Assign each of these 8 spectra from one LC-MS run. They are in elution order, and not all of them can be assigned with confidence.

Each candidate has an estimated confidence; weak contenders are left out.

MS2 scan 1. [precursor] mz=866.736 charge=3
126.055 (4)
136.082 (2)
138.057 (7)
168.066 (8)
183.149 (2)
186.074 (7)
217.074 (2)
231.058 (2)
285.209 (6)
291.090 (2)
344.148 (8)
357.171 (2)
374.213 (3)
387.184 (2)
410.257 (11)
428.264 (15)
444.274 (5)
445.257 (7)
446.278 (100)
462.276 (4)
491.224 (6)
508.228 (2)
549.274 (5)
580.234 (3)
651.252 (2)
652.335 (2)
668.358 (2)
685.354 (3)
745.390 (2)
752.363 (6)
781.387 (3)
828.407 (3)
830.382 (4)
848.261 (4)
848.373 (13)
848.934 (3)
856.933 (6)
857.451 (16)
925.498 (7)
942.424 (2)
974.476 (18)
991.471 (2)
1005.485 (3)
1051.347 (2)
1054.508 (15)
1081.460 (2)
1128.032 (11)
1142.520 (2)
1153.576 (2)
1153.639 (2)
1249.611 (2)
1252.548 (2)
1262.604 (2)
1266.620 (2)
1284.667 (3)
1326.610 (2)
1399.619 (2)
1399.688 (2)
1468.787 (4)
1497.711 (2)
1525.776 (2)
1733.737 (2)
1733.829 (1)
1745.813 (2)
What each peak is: b2 (231.058) | b3 (344.148) | y4 (549.274) | b5 (651.252) | y17-H3PO4^2+ (925.498) | y17^2+ (974.476) | y18^2+ (1054.508) | y19^2+ (1128.032) | y11-H3PO4 (1284.667) | y13-H3PO4 (1468.787) | y14-H3PO4 (1525.776) | y15-H2O (1733.829)
Top hit: DDLFC(cam)PVQGAIMITAS(ph)HLPYNR (0.65) or DDLFC(cam)PVQGAIMIT(ph)ASHLPYNR (0.25)

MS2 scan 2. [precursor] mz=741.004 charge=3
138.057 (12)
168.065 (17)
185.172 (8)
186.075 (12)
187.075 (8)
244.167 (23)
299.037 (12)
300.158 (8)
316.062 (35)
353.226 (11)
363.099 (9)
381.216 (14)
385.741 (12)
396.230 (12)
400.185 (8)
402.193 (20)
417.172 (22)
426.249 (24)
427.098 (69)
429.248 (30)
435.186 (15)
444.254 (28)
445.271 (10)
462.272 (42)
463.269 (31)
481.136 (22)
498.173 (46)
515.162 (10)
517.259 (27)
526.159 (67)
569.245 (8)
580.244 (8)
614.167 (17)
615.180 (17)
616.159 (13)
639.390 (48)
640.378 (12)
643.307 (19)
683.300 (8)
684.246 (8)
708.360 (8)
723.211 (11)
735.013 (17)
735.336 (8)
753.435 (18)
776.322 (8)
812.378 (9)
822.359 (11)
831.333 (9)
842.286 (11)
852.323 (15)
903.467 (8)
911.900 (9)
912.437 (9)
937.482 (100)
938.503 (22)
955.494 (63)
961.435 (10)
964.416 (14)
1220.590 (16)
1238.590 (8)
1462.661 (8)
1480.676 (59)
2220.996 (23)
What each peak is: b2 (187.075) | b3 (300.158) | b4-H2O (381.216) | y4-H2O (402.193) | y5 (517.259) | y7-H3PO4 (643.307) | precursor-H3PO4^3+ (708.360) | precursor-H2O^3+ (735.013) | precursor-NH3^3+ (735.336) | y14^2+ (776.322) | y8-H2O (852.323) | b9-H2O (903.467) | y17^2+ (911.900) | y18-H3PO4^2+ (912.437) | y18^2+ (961.435) | b12-H2O (1220.590) | b12 (1238.590)
Top hit: EGIVLSAHNTSELEGS(ph)PDASK (0.85) or another sequence or form (0.15)

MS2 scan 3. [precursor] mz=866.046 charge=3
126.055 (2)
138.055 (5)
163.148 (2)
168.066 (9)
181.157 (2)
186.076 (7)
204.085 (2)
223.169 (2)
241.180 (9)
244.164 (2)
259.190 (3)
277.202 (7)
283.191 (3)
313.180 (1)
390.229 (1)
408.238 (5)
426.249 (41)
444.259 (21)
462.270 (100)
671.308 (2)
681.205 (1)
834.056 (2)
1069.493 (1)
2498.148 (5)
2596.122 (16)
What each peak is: y3-H2O^2+ (204.085) | y2 (244.164) | b6 (671.308) | b10-H2O (1069.493) | precursor (2596.122)
Top hit: RVDNGETISDTEGEFEHSAPT(ph)PK (0.20) or RVDNGETIS(ph)DTEGEFEHSAPTPK (0.15) or RVDNGETISDTEGEFEHS(ph)APTPK (0.10) or RVDNGET(ph)ISDTEGEFEHSAPTPK (0.10) or another sequence or form (0.45)

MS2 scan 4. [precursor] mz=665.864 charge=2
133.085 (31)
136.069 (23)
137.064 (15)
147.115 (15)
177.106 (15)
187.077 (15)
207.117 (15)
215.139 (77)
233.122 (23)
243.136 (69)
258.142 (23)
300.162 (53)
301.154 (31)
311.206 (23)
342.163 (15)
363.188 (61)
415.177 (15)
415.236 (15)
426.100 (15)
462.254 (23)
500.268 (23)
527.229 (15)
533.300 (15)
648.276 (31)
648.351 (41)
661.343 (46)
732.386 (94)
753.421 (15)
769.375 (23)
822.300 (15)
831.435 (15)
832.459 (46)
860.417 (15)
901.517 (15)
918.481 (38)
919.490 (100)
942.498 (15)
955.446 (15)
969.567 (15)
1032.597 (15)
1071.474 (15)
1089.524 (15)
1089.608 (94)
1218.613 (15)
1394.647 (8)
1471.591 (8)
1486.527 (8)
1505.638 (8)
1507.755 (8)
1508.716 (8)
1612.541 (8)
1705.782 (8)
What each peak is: y1 (147.115) | a2 (215.139) | b2 (243.136) | y2-H2O (258.142) | y3 (363.188) | y4 (462.254) | b5 (500.268) | y5 (533.300) | y6 (661.343) | y7 (732.386) | y9 (918.481)
Top hit: LEGLSVAQAVSEK (0.99)

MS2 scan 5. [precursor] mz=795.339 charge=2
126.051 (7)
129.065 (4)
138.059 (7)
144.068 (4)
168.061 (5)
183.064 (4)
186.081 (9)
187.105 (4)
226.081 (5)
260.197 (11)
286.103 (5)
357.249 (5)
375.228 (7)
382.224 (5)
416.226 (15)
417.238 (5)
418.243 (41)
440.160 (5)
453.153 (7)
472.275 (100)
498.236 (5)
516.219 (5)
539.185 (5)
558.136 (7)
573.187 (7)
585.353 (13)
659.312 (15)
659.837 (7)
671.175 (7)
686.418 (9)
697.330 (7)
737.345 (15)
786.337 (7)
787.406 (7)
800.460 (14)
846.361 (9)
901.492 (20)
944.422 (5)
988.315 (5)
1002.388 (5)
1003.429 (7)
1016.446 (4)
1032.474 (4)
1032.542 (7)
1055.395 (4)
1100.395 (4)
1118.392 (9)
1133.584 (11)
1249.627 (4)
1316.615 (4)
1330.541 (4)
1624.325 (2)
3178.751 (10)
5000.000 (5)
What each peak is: y2 (260.197) | y3 (375.228) | y4 (472.275) | b5 (558.136) | y5 (585.353) | y12-H3PO4^2+ (659.312) | b6-H2O (671.175) | y6 (686.418) | precursor-H2O^2+ (786.337) | y7 (800.460) | y8 (901.492) | b9-NH3 (988.315) | y9 (1032.542) | b10-H2O (1100.395) | b10 (1118.392) | y10 (1133.584)
Top hit: SSS(ph)DTMTNTLPDLK (0.75) or SS(ph)SDTMTNTLPDLK (0.15) or S(ph)SSDTMTNTLPDLK (0.10)

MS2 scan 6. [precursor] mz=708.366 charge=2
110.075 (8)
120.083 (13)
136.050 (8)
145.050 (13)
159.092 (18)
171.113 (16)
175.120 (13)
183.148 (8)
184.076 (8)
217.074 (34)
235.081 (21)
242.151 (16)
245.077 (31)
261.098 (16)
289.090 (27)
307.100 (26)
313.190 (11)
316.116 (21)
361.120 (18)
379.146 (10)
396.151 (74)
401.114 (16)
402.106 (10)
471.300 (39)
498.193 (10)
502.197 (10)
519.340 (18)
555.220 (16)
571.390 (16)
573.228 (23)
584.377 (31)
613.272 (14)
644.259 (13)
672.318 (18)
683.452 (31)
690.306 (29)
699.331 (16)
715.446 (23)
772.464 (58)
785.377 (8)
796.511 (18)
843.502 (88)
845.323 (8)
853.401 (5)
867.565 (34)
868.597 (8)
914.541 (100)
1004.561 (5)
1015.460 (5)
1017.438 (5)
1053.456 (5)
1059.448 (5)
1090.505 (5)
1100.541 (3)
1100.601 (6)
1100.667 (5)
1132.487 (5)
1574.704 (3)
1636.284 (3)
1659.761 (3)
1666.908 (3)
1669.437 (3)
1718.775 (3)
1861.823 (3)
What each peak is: Imm-W (159.092) | y1 (175.120) | b2 (245.077) | b3 (316.116) | b4 (502.197) | b5-H2O (555.220) | y5 (571.390) | b5 (573.228) | b6 (644.259) | y7 (715.446) | y8 (772.464) | y9 (843.502) | y10 (914.541) | b11 (1015.460) | y11 (1100.601)
Top hit: DEAWAAGGSGILLR (0.99)

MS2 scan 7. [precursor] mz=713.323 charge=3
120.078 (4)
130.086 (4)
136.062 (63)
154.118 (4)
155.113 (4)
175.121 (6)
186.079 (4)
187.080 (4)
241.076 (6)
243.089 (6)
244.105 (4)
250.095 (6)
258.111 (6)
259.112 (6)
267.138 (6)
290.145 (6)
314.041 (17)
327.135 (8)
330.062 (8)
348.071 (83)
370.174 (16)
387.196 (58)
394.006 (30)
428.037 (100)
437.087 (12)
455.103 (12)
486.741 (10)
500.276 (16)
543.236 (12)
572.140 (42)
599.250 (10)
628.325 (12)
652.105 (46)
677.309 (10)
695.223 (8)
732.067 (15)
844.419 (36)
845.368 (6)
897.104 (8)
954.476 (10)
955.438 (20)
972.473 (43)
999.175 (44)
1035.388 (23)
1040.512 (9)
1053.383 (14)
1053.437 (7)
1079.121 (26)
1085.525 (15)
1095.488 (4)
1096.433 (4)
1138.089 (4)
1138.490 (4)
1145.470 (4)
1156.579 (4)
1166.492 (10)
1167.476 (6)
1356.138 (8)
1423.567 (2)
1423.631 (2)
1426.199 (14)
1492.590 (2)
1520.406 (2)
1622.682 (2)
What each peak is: y1 (175.121) | y2 (290.145) | y3-NH3 (370.174) | y3 (387.196) | y8^2+ (486.741) | y4 (500.276) | y7 (844.419) | y8-H2O (954.476) | b9-H3PO4 (955.438) | y8 (972.473) | b9-H2O (1035.388) | b9 (1053.383) | a10 (1138.490) | y10 (1156.579) | b10 (1166.492) | b12 (1423.567) | b13-H2O (1492.590)
Top hit: VDDQRS(ph)NSAIQESQIPDR (0.65) or VDDQRSNS(ph)AIQESQIPDR (0.35)

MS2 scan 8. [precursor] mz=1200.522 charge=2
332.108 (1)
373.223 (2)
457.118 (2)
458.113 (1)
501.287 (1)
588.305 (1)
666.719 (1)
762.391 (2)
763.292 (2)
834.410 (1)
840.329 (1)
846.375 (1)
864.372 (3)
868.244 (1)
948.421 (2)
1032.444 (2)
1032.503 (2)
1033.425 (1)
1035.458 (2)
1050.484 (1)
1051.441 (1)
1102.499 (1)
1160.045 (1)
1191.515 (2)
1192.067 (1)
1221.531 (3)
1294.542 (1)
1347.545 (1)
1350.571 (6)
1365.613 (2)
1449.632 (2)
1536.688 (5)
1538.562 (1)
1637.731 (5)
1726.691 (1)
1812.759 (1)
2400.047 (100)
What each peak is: int. SED (332.108) | y3 (373.223) | y4 (501.287) | y5 (588.305) | b9 (864.372) | y9 (948.421) | b11-H2O (1032.444) | y10 (1035.458) | precursor-H2O^2+ (1191.515) | y12 (1221.531) | b13 (1294.542) | b14-H2O (1347.545) | y13 (1350.571) | y14 (1449.632) | y15 (1536.688) | y16 (1637.731) | b19 (1812.759) | precursor (2400.047)
Top hit: ASSSSEDVTSVEDASDASSSQPTR (0.90)

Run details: The sample: organism: Physcomitrella patens. Peptides were produced with trypsin as the protease. Data acquired on TripleTOF 5600.